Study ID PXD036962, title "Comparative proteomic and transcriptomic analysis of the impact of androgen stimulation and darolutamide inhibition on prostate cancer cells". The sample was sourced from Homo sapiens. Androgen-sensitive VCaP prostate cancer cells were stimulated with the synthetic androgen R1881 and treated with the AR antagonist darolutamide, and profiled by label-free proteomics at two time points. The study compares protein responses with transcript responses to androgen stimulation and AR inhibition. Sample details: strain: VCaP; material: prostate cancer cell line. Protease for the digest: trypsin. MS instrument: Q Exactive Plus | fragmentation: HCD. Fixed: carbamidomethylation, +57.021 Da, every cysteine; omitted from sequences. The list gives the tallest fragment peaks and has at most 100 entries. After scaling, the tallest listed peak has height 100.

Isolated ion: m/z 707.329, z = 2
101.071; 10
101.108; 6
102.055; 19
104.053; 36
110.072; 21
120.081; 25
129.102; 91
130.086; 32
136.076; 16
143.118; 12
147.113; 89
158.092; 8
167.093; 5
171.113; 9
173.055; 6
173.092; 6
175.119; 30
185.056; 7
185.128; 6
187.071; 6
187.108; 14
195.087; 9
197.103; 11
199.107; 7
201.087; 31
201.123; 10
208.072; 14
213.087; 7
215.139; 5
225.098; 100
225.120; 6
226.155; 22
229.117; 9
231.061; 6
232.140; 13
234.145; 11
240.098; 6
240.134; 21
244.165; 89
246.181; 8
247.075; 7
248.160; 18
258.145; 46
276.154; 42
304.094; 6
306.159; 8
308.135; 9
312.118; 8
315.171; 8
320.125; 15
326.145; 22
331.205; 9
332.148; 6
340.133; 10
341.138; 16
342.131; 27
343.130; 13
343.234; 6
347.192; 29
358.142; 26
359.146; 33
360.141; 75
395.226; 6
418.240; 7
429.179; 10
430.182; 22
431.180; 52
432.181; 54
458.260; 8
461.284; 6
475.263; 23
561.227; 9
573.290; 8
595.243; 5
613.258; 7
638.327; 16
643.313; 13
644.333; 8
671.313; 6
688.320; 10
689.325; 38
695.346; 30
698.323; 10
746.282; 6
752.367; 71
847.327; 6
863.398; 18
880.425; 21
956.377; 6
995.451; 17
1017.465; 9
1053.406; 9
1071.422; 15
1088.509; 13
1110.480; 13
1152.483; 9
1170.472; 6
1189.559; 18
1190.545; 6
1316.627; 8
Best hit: SHTASELDDDVPK
Estimated confidence: 99%
Runners-up: nothing close
Modifications: none
Calculated mass: 1412.6420 Da
Share of listed intensity explained: 34%
Bond coverage: 10 of 12
From protein: Zinc finger protein 64 (ZFP64, Q9NTW7)
Protein's organism: Homo sapiens
Observed mass: 1412.643 Da
Residues whose order the peaks leave open: S1-H2, S5-E6
Fragment matches: immonium K = 101.11 | immonium E = 102.06 | immonium H = 110.07 | y1-H2O = 129.10 | y1-NH3 = 130.09 | y1 = 147.11 | a2 = 197.10 | b2 = 225.10 | y2-H2O = 226.16 | y2 = 244.17 | b3-H2O = 308.14 | b3 = 326.15 | y3 = 343.23 | y4 = 458.26 | y5 = 573.29 | b6-H2O = 595.24 | b6 = 613.26 | y6 = 688.32 | precursor-H2O++ = 698.32 | y9 = 1017.47 | b10-H2O = 1053.41 | b10 = 1071.42 | y10 = 1088.51 | b11-H2O = 1152.48 | y11 = 1189.56